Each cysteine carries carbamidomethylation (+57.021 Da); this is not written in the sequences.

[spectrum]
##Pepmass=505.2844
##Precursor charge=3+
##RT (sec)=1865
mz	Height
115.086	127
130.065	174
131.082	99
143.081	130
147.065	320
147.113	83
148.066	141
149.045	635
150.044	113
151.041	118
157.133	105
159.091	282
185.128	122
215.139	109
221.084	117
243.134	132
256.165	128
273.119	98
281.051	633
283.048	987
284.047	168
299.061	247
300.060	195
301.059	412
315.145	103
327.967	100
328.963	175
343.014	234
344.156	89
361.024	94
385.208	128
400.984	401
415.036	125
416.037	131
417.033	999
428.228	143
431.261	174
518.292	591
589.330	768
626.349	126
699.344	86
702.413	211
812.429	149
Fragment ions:
| m/z | ion |
|---|---|
| 147.113 | y_1 +K |
| 431.261 | y_4 +GQV |
| 518.292 | y_5 +S |
| 589.330 | y_6 +A |
| 702.413 | y_7 +L |
| 143.081 | b_2 +AA |
| 256.165 | b_3 +L |
| 385.208 | b_4 +E |
| 626.349 | b_7 +IAG |
| 812.429 | b_8 +W |
| 115.086 | a_2 |
| 273.119 | internal-SGQ |
| 315.145 | internal-AGW |
| 344.156 | internal-ASGQ |
| 428.228 | internal-IAGW |
| 159.091 | immonium W |
Proposed sequence: AALEIAGWLASGQVK, 99%
Matched intensity: 32%; Order not fixed by the main ion series: I5-G7, G12-V14

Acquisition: Protease for the digest: trypsin. Mass spectrometer used: Orbitrap Astral.